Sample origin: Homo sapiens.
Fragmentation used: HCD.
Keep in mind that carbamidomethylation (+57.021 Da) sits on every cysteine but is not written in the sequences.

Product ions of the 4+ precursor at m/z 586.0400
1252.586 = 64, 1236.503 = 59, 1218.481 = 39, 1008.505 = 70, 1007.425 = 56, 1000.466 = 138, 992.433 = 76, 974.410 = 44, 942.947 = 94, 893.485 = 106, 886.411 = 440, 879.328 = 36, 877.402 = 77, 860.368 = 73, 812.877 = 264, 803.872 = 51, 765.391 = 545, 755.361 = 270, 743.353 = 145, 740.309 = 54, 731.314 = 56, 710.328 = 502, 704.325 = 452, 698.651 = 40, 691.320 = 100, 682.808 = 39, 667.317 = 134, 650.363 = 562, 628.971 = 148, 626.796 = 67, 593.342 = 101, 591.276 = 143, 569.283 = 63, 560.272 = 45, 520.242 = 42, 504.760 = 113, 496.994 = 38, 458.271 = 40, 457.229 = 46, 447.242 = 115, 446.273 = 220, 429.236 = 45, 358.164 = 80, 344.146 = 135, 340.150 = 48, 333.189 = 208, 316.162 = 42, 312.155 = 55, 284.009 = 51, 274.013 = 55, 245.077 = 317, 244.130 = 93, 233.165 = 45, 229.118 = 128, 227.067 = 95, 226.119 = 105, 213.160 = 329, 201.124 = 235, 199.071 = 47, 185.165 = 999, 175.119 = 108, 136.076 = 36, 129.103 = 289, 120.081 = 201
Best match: LVEDIFDKEDEDKDGFISAR
Reliability: probable, 90%
Modifications: none | Elemental formula: C102H157N25O38 | Calculated monoisotopic mass: 2340.1121 Da | Matched intensity: 82% | Bond coverage: 18 of 19 | Protein: Peptidyl-prolyl cis-trans isomerase FKBP14 (FKBP14, Q9NWM8) | Residues: 183-202 | Organism: Homo sapiens | Measured neutral mass: 2340.131 Da | Residues whose order the peaks leave open: S18-A19
Peak assignments: 175.119 y1 +R; 333.189 y3 +SA; 446.273 y4 +I; 593.342 y5 +F; 650.363 y6 +G; 765.391 y7 +D; 893.485 y8 +K; 447.242 y8++; 1008.505 y9 +D; 504.760 y9++; 569.283 y10++ +E; 1252.586 y11 +D; 626.796 y11++; 691.320 y12++ +E; 755.361 y13++ +K; 812.877 y14++ +D; 886.411 y15++ +F; 591.276 y15+++; 942.947 y16++ +I; 628.971 y16+++; 1000.466 y17++ +D; 710.328 y18+++ +E; 743.353 y19+++ +V; 213.160 b2 +LV; 457.229 b4 +ED; 667.317 b11++; 316.162 y3-NH3; 560.272 y10-H2O++; 682.808 y12-NH3++; 803.872 y14-H2O++; 877.402 y15-H2O++; 185.165 a2; 429.236 a4; 201.124 int IS; 227.067 int ED-H2O; 229.118 int VE; 244.130 int DK; 245.077 int ED; 340.150 int EDI-H2O; 344.146 int VED; 358.164 int EDI; 520.242 int FDKE; 120.081 F immonium